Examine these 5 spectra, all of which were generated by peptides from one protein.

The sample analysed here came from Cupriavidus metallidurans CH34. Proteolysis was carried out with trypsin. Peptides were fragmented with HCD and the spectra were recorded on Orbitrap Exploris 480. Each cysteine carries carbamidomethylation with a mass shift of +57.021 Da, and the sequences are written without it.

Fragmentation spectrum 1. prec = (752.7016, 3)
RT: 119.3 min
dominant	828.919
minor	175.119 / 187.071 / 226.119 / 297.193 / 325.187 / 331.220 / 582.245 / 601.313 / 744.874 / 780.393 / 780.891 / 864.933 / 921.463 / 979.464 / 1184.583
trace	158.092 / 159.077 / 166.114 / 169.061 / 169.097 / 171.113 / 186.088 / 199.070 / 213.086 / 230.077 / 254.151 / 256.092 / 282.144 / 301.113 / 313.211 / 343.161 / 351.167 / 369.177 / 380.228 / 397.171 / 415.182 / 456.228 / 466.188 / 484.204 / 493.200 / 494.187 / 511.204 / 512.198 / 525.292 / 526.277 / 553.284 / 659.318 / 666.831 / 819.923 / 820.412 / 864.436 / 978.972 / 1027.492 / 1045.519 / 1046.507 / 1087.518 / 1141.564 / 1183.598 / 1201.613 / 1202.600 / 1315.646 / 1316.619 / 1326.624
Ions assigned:
158.09 y1-NH3
159.08 a2
166.11 y2^2
169.06 b2-H2O
169.10 internal AP
171.11 internal GL
175.12 y1
186.09 internal NA
187.07 b2
213.09 internal PD
226.12 internal PAG
230.08 internal DN
282.14 b3-H2O
301.11 internal DNA
313.21 y2-H2O
325.19 internal PAGV
331.22 y2
343.16 internal LDN
397.17 b4-H2O
415.18 b4
456.23 internal PAGVM
512.20 b5-NH3
525.29 y4-H2O
526.28 y4-NH3
553.28 internal PAGVMP
601.31 y9^2
659.32 internal PWFEV
666.83 y10^2
744.87 y12^2
780.39 y13^2
780.89 y13^2 M+1
820.41 y14-NH3^2
828.92 y14^2
864.44 y15^2
864.93 y15^2 M+1
921.46 y16^2
978.97 y17^2
1183.60 y9-H2O
1184.58 y9-NH3
1201.61 y9
Candidate sequences:
  EGLDNAPAGVMPWFEVPDRR (high, 99%)

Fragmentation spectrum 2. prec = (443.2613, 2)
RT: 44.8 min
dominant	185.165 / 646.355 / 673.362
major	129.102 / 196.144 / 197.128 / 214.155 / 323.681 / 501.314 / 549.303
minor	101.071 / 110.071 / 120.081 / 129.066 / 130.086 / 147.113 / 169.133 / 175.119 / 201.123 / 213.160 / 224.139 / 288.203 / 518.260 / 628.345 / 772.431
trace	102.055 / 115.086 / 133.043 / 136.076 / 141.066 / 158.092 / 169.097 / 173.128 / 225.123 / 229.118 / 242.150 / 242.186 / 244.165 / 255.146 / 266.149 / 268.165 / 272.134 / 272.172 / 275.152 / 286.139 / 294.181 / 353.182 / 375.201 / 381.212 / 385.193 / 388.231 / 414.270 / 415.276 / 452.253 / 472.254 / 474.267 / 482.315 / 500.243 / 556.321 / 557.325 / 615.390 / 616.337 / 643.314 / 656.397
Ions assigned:
158.09 y1-NH3
175.12 y1
185.17 a2
213.16 b2
242.19 a3
272.13 y2-NH3
286.14 internal GDL
388.23 y3
501.31 y4
616.34 y5
673.36 y6
772.43 y7
Candidate sequences:
  LVGDLVNR (high, 99%)
Likely interfering peptide: QLPPASFK (2+), giving y1 147.11, b2 242.15, y2 294.18, y3 381.21, y4 452.25, y5 549.30, y6 646.36

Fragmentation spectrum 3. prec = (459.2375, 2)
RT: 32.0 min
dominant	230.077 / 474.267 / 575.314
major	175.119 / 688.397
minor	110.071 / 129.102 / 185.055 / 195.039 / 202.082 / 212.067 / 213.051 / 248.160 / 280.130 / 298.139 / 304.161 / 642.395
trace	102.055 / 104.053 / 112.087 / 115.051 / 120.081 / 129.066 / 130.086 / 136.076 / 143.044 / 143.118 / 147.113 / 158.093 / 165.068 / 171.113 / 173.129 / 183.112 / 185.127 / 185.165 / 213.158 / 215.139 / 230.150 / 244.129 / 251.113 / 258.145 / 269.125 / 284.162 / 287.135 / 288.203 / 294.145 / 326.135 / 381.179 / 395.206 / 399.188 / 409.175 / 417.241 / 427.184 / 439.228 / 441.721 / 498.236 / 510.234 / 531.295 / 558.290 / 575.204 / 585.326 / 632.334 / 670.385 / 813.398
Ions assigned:
102.06 imm E
112.09 imm R-NH3
143.12 internal GI-CO
158.09 y1-NH3
171.11 internal GI
175.12 y1
202.08 a2
212.07 b2-H2O
213.05 b2-NH3
215.14 internal LT
230.08 b2
287.14 y2-NH3
304.16 y2
326.14 b3-NH3
417.24 y3
427.18 b4-NH3
474.27 y4
558.29 y5-NH3
575.31 y5
670.39 y6-H2O
688.40 y6
Candidate sequences:
  DNLTGIER (high, 99%)

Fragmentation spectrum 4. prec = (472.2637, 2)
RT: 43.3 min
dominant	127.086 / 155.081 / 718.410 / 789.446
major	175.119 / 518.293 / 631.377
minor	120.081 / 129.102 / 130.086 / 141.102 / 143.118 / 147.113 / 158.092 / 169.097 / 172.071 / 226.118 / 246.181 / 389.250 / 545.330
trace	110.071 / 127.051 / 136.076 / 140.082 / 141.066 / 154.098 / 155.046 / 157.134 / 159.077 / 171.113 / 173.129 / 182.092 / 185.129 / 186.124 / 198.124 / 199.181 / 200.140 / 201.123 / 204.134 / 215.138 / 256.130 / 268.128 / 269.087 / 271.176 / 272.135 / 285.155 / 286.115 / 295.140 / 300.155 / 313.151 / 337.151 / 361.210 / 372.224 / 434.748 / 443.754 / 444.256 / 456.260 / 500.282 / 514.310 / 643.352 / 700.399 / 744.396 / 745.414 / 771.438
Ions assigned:
127.09 a2
141.07 internal AS-H2O
141.10 internal PA-CO
155.08 b2
158.09 y1-NH3
159.08 internal AS
169.10 internal PA
173.13 internal SL-CO
175.12 y1
198.12 a3
201.12 internal SL
215.14 internal TL
226.12 b3
256.13 internal PAS
271.18 y2-NH3
285.16 a4
295.14 b4-H2O
313.15 b4
372.22 y3-NH3
389.25 y3
434.75 y8-H2O^2
443.75 y8^2
444.26 y8^2 M+1
500.28 y4-H2O
518.29 y4
631.38 y5
700.40 y6-H2O
718.41 y6
771.44 y7-H2O
789.45 y7
Candidate sequences:
  GPASLETLR (high, 99%)

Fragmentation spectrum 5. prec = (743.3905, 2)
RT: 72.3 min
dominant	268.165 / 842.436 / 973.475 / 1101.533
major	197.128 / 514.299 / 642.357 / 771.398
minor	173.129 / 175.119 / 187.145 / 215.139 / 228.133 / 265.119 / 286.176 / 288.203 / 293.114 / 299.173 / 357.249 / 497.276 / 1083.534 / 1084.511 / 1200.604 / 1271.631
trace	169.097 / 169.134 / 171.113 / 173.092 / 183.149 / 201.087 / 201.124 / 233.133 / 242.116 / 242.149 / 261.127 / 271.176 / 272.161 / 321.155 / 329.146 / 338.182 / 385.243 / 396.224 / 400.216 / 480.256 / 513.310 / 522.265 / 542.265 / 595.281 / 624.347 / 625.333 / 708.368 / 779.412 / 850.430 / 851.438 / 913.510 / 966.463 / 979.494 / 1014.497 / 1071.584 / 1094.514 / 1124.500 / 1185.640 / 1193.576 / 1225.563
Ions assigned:
171.11 internal AV
173.09 internal TA
175.12 y1
187.15 a2
197.13 b2-H2O
201.09 internal AE
215.14 b2
228.13 internal VQ
268.17 b3-H2O
271.18 y2-NH3
272.16 internal TAV
286.18 b3
288.20 y2
299.17 internal AVQ
329.15 internal AEQ
357.25 a4
385.24 b4
400.22 y3-NH3
497.28 y4-NH3
514.30 y4
542.27 y9-H2O^2
624.35 y5-H2O
625.33 y5-NH3
642.36 y5
771.40 y6
842.44 y7
973.48 y8
1083.53 y9-H2O
1084.51 y9-NH3
1101.53 y9
1200.60 y10
1271.63 y11
Candidate sequences:
  LTAVQMAEQPELR (high, 99%)
Likely interfering peptide: YEVDEAALDAAYR (2+), giving b2 293.11, y2 338.18, y4 480.26, y5 595.28, y6 708.37, y10 1094.51, y11 1193.58

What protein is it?
Bis(5'-nucleosyl)-tetraphosphatase, symmetrical (apaH, Q1LJR7).

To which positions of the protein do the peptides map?
LVGDLVNR (50-57), GPASLETLR (58-66), DNLTGIER (179-186), EGLDNAPAGVMPWFEVPDRR (212-231), LTAVQMAEQPELR (266-278).

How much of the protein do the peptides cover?
In residues: 58 of 293, or 20%.